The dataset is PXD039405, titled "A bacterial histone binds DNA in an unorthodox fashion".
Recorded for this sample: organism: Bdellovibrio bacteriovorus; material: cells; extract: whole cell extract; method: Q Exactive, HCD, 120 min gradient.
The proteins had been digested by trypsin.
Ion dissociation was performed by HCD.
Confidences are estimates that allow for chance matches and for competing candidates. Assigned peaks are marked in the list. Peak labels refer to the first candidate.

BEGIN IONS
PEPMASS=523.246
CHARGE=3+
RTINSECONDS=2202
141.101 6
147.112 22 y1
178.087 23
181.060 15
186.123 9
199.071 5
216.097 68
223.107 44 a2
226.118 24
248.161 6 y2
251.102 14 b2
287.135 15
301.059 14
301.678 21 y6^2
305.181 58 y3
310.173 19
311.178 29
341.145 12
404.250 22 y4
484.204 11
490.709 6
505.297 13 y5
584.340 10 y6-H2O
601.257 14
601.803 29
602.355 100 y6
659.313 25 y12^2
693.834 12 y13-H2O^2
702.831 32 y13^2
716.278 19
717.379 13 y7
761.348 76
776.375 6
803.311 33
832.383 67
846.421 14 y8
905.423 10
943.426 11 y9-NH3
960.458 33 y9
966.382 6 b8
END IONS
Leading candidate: YSNGK(+58.01)NEDPTVGTK (moderate, 70%)